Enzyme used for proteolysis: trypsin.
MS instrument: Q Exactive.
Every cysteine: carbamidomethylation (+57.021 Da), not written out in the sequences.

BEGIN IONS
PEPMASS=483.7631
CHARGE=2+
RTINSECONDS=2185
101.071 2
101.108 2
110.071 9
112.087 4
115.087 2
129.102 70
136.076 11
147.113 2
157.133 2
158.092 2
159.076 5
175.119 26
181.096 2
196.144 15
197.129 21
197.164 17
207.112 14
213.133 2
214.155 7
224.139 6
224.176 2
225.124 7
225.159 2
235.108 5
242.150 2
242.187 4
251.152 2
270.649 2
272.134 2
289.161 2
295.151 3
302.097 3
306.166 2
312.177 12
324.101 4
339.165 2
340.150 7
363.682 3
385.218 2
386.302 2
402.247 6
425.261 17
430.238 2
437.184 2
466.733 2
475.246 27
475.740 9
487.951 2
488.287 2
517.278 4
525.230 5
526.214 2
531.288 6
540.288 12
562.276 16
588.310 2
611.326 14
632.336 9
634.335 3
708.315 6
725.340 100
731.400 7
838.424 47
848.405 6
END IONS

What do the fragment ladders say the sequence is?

Precursor: m/z 483.7631; charge: 2+; neutral mass: 965.512 Da.

The y ladder begins at 19.018 (water plus a proton) and is read from the C-terminus:
y1 175.119: +156.101 = R
y2 289.161: +114.042 = N
y3 402.247: +113.086 = L/I
y4 562.276: +160.029 = C(+57.02)
y5 725.340: +163.064 = Y
y6 838.424: +113.084 = L/I
Difference between MH+ and the last y ion: 128.09 = K

It matches KIYCINR, which is 965.512 Da by calculation. The ladders do not distinguish L from I.

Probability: 0.99
Marked peaks: 175.119 y1, 289.161 y2, 402.247 y3, 562.276 y4, 725.340 y5, 838.424 y6, 242.187 b2, 158.092 y1-NH3, 272.134 y2-NH3, 385.218 y3-NH3, 708.315 y5-NH3, 224.176 b2-H2O, 225.159 b2-NH3, 101.108 a1, 475.246 p-NH3^2, 324.101 internal YC, 437.184 internal IYC, 112.087 imm. R-NH3, 136.076 imm. Y